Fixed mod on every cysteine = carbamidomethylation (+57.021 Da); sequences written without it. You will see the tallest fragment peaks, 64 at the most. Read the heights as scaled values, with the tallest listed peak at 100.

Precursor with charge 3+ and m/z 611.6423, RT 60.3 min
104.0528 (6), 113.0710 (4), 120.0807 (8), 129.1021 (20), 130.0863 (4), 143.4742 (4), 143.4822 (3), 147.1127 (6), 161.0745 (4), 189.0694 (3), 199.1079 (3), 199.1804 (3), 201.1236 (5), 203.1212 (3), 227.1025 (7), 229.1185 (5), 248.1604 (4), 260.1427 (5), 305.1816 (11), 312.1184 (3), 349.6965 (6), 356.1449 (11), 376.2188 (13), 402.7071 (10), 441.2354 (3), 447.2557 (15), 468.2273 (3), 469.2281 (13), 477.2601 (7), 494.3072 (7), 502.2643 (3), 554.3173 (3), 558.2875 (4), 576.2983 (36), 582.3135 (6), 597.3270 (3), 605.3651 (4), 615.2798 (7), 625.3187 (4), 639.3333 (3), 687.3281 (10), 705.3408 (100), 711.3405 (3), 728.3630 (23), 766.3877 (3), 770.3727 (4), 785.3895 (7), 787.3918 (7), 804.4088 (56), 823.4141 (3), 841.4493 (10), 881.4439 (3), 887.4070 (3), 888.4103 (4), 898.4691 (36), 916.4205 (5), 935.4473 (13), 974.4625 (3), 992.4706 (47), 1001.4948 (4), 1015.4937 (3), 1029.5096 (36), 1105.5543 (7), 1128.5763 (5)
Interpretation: MKPEEILGMVEEAAGTK (99%)
Theoretical neutral mass: 1831.9060 Da; Intensity explained: 85%; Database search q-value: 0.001; Protein: Mitotic chromosome and X-chromosome-associated protein mix-1 (mix-1, Q09591); Residues whose order the peaks leave open: M1-K2, P3-E5
Fragment annotation: 147.1127 [y1], 248.1604 [y2], 305.1816 [y3], 376.2188 [y4], 447.2557 [y5], 576.2983 [y6], 705.3408 [y7], 804.4088 [y8], 402.7071 [y8²⁺], 935.4473 [y9], 468.2273 [y9²⁺], 992.4706 [y10], 1105.5543 [y11], 787.3918 [y15²⁺], 260.1427 [b2], 615.2798 [b5], 728.3630 [b6], 841.4493 [b7], 898.4691 [b8], 1029.5096 [b9], 1128.5763 [b10], 129.1021 [y1-H2O], 130.0863 [y1-NH3], 558.2875 [y6-H2O], 687.3281 [y7-H2O], 974.4625 [y10-H2O], 711.3405 [b6-NH3], 881.4439 [b8-NH3], 161.0745 [internal GM-CO], 189.0694 [internal GM], 199.1079 [internal PE-CO], 201.1236 [internal VE-CO], 227.1025 [internal PE], 229.1185 [internal VE], 356.1449 [internal PEE], 469.2281 [internal PEEI], 582.3135 [internal PEEIL], 639.3333 [internal PEEILG], 104.0528 [imm. M]

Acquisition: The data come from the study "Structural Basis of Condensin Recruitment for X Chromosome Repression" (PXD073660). The origin of the sample is Caenorhabditis elegans. Sample conditions: treatment: BS3 cross-linking; dose: 0.5 mM BS3; extract: in-gel trypsin digest of cross-linked bands. Cleaved with trypsin. Analysis was carried out on Orbitrap Ascend.